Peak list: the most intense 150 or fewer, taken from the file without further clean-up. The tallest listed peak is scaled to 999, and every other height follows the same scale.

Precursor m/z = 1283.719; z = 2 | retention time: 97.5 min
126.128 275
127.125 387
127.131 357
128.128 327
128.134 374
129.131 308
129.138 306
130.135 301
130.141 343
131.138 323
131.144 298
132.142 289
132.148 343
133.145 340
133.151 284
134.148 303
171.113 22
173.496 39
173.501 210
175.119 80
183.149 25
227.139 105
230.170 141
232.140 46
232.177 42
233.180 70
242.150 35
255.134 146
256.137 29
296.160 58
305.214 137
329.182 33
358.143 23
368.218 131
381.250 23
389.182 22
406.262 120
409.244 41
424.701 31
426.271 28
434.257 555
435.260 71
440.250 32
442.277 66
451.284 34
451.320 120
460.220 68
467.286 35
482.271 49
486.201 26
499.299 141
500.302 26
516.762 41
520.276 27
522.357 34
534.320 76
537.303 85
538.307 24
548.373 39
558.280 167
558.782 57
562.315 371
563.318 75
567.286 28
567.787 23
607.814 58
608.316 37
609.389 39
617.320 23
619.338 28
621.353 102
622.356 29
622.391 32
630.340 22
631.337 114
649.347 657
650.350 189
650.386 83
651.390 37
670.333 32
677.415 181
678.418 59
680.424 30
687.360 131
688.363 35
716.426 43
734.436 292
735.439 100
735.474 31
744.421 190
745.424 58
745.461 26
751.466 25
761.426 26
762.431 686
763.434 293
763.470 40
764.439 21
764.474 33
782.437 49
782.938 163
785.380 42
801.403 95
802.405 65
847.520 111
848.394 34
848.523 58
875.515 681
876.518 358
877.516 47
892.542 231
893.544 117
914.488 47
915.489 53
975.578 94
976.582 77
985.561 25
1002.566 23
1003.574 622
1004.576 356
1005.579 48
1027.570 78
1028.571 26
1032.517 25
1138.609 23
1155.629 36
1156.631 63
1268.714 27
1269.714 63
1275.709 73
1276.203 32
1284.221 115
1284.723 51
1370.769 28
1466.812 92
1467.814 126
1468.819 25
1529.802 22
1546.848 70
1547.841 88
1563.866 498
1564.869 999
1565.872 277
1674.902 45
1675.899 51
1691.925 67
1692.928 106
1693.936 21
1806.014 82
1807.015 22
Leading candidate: [+304.2071]-EQSLLQPPTLQLLNGMGPLGR
Confidence: very high, 99%
Modifications: a TMTpro tag on the N-terminus
Chemical formula: C107[13C]7H193N29[15N]2O33S
Theoretical neutral mass: 2565.4273 Da
Backbone bonds with an ion: 18 of 20
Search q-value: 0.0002
Observed mass: 2565.423 Da
Matched peaks:
- tag reporter, 126.13
- tag reporter, 127.13
- tag reporter, 127.13
- tag reporter, 128.13
- tag reporter, 128.13
- tag reporter, 129.13
- tag reporter, 129.14
- tag reporter, 130.14
- tag reporter, 130.14
- tag reporter, 131.14
- tag reporter, 131.14
- tag reporter, 132.14
- tag reporter, 132.15
- tag reporter, 133.15
- tag reporter, 133.15
- tag reporter, 134.15
- LG internal, 171.11
- y1, 175.12
- y2, 232.14
- LQ internal, 242.15
- PPT internal, 296.16
- cleaved tag, 305.21
- QSL internal, 329.18
- a1, 406.26
- PPTL internal, 409.24
- b1, 434.26
- b1 M+1, 435.26
- PTLQ internal, 440.25
- y4, 442.28
- y5-NH3, 482.27
- y5, 499.30
- y5 M+1, 500.30
- a2, 534.32
- PPTLQ internal, 537.30
- PPTLQ internal M+1, 538.31
- b2, 562.32
- b2 M+1, 563.32
- a3, 621.35
- a3 M+1, 622.36
- y6, 630.34
- b3-H2O, 631.34
- b3, 649.35
- b3 M+1, 650.35
- PPTLQL internal, 650.39
- PPTLQL internal M+1, 651.39
- y7-NH3, 670.33
- y7, 687.36
- y7 M+1, 688.36
- a4, 734.44
- a4 M+1, 735.44
- b4-H2O, 744.42
- b4-H2O M+1, 745.42
- b4, 762.43
- b4 M+1, 763.43
- b4 M+2, 764.44
- y15++, 782.44
- y8, 801.40
- y8 M+1, 802.41
- a5, 847.52
- a5 M+1, 848.52
- b5, 875.52
- b5 M+1, 876.52
- b5 M+2, 877.52
- y9, 914.49
- y9 M+1, 915.49
- a6, 975.58
- a6 M+1, 976.58
- b6-H2O, 985.56
- b6, 1003.57
- b6 M+1, 1004.58
- b6 M+2, 1005.58
- y10, 1027.57
- y10 M+1, 1028.57
- y11-NH3, 1138.61
- y11, 1155.63
- y12, 1268.71
- y14, 1466.81
- y14 M+1, 1467.81
- y14 M+2, 1468.82
- y15-NH3, 1546.85
- y15-NH3 M+1, 1547.84
- y15, 1563.87
- y16-NH3, 1674.90
- y16-NH3 M+1, 1675.90
- y16, 1691.93
- y16 M+1, 1692.93
- y16 M+2, 1693.94

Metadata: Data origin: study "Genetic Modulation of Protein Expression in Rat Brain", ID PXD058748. The sample material stems from Rattus norvegicus. Recorded for this sample: material: whole brain. Proteins were cut into peptides with trypsin. Instrument used: Orbitrap Fusion. Fragmentation used: HCD.